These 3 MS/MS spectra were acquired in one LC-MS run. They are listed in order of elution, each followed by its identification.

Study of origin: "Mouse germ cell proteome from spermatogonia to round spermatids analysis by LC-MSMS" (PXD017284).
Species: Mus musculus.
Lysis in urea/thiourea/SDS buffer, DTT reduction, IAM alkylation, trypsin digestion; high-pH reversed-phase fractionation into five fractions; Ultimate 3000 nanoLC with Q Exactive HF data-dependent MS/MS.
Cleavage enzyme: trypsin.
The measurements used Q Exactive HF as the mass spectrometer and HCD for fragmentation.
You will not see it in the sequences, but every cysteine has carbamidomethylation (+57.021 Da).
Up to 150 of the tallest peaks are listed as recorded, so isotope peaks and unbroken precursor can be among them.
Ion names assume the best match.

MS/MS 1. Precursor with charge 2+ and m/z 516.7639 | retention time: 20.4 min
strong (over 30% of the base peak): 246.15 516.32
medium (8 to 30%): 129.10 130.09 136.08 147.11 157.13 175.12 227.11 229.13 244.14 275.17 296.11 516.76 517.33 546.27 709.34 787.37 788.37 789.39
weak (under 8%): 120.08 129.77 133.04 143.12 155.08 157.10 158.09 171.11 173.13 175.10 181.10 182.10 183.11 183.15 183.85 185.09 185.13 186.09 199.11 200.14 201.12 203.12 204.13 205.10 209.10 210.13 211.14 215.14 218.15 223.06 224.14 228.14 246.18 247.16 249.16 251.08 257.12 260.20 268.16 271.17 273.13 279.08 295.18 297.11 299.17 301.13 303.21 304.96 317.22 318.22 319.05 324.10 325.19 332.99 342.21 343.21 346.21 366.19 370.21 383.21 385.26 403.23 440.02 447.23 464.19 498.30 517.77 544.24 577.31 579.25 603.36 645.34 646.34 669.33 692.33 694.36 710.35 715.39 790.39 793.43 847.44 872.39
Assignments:
175.12: y1 +R
246.15: y2 +A
579.25: y5 +SMD
692.33: y6 +L
789.39: y7 +P
244.14: b2 +SR
787.37: b7
158.09: y1-NH3
229.13: y2-NH3
227.11: b2-NH3
516.76: parent^2+
544.24: internal PLSMD
247.16: y2 13C
788.37: b7 13C
790.39: y7 13C
Candidate: SRPLSMDAR, probability 0.98
Chemical formula: C41H73N15O14S
Calculated monoisotopic mass: 1031.5182 Da
Protein match: Serine/threonine-protein kinase 10 (Stk10, O55098)

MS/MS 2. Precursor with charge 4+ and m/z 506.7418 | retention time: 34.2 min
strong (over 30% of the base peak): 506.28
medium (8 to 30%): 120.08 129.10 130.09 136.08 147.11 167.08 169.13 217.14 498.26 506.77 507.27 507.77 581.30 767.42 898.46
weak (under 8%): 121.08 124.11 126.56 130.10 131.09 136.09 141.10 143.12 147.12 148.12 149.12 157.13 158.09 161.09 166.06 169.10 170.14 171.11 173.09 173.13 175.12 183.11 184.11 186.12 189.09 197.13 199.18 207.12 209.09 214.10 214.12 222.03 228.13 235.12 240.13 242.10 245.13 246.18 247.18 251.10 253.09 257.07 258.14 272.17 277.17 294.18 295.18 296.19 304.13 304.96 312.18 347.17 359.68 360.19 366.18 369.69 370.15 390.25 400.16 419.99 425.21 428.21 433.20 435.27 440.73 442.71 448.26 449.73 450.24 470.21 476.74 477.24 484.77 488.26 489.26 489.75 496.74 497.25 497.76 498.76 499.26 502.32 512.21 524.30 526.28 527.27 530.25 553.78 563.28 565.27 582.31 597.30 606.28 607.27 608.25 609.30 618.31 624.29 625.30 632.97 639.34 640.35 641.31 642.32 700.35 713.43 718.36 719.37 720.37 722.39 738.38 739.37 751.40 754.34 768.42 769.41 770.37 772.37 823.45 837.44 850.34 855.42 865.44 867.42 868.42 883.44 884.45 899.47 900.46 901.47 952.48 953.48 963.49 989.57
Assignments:
175.12: y1 +R
425.21: y3 +YS
581.30: y5 +GV
718.36: y6 +H
359.68: y6^2+
855.42: y7 +H
428.21: y7^2+
952.48: y8 +P
476.74: y8^2+
527.27: y9^2+ +T
700.35: y12^2+ +FQA
158.09: y1-NH3
553.78: y10-H2O^2+
242.10: b2-H2O
470.21: b4-H2O
607.27: b5-H2O
608.25: b5-NH3
304.13: b5-H2O^2+
754.34: b6-H2O
347.17: internal FQA
366.18: internal LDH
400.16: internal DHF
120.08: F immonium
136.08: Y immonium
121.08: F immonium 13C
360.19: y6^2+ 13C
477.24: y8^2+ 13C
582.31: y5 13C
719.37: y6 13C
720.37: y6 13C2
953.48: y8 13C
Candidate: QMLDHFQATPHHGVYSR, probability 0.99
Chemical formula: C89H130N28O25S
Calculated monoisotopic mass: 2022.9483 Da
Protein match: Dipeptidyl peptidase 9 (Dpp9, Q8BVG4)

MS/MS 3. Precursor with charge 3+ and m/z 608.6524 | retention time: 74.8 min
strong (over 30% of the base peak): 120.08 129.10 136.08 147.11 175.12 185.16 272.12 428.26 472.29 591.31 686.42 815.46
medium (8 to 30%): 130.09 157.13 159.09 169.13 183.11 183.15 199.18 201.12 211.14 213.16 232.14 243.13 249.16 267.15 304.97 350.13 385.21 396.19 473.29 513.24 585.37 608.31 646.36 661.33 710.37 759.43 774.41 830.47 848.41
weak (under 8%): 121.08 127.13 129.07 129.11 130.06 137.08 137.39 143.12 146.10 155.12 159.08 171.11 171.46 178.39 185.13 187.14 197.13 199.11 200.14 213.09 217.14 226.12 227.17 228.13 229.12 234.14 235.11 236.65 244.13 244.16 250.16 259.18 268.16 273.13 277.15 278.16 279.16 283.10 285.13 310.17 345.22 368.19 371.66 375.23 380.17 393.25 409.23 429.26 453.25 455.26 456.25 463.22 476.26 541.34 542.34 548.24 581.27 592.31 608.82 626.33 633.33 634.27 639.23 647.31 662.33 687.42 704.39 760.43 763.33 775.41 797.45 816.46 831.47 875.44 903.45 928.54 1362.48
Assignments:
175.12: y1 +R
375.23: y3 +LS
472.29: y4 +P
236.65: y4^2+
585.37: y5 +L
686.42: y6 +T
815.46: y7 +E
928.54: y8 +I
213.16: b2 +VL
455.26: y4-NH3
228.13: y4-NH3^2+
797.45: y7-H2O
185.16: a2
350.13: internal YAD
463.22: internal LYAD
129.11: R immonium
136.08: Y immonium
137.08: Y immonium 13C
473.29: y4 13C
687.42: y6 13C
816.46: y7 13C
Candidate: VLYADYGNIETLPLSR, probability 0.99
Chemical formula: C83H130N20O26
Calculated monoisotopic mass: 1822.9465 Da
Protein match: Tudor domain-containing protein 1 (Tdrd1, Q99MV1)